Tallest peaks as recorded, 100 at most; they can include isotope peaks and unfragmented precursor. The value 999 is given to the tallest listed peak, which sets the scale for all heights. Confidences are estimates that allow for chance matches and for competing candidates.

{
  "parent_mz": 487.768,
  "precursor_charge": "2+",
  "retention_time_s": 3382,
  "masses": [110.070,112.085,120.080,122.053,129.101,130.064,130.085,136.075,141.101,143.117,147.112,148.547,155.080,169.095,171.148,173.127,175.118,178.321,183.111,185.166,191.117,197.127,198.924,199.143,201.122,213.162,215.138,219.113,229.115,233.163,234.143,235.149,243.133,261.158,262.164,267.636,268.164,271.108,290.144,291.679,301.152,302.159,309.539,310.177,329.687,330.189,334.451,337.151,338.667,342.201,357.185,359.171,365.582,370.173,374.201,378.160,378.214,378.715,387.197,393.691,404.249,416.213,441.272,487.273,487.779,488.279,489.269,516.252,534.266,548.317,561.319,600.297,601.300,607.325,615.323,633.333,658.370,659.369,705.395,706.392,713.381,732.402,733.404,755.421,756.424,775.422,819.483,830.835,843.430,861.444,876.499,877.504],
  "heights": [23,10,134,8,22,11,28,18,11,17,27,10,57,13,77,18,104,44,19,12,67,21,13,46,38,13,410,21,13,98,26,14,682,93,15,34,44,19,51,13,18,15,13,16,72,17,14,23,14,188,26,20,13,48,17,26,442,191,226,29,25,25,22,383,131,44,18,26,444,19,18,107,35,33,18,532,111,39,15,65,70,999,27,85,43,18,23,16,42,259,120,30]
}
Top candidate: LEVVFPDR
Estimated confidence: 0.50
Also possible: IEVVFPDR [0.50]
Observed mass: 973.521 Da
Identified fragments for the leading candidate: {"732.402": "y6", "243.133": "b2", "633.333": "y5", "534.266": "y4", "215.138": "a2", "861.444": "y7", "387.197": "y3", "342.201": "b3", "120.080": "imm F", "175.118": "y1", "171.148": "internal VV-CO", "290.144": "y2", "370.173": "y3-NH3", "199.143": "internal VV", "843.430": "y7-H2O", "267.636": "y4^2+", "733.404": "y6 isotope", "516.252": "y4-H2O", "441.272": "b4", "615.323": "y5-H2O", "112.085": "imm R-NH3"}

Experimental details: The study's record names Yarrowia lipolytica and Rhodotorula toruloides. Conditions of this sample: strain: IFO0880; material: cells; method: label-free data-dependent acquisition, Orbitrap Fusion Lumos. Proteolysis: trypsin. Fragmentation mode: HCD.